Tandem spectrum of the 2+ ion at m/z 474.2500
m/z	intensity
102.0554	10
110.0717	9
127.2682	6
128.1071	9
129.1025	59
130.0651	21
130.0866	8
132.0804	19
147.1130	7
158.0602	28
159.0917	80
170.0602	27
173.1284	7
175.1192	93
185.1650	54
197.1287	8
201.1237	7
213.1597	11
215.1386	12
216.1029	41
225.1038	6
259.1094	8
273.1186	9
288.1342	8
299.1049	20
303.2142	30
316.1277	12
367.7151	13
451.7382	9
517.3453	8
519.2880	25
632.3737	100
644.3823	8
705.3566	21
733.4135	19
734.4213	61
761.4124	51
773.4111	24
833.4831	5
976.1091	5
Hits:
#1 WELSEKR | 0.99
Elemental formula: C42H66N12O13
Share of listed intensity explained: 44%
Taxon: Homo sapiens
Fragment annotation: imm. E at 102.0554; imm. W at 159.0917; int LS-CO at 173.1284; y1 at 175.1192; int LS at 201.1237; a2 at 288.1342; y2 at 303.2142; b2 at 316.1277; y4 at 519.2880; y5 at 632.3737; y6 at 761.4124

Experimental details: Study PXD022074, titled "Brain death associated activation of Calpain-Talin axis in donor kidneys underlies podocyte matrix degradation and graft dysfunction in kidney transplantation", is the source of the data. Species: Homo sapiens. The sample: run type: fraction series; material: kidney cortex biopsy, pooled; fraction: gel slice 11. Peptides were produced with trypsin as the protease. Analysis was carried out on Q Exactive HF.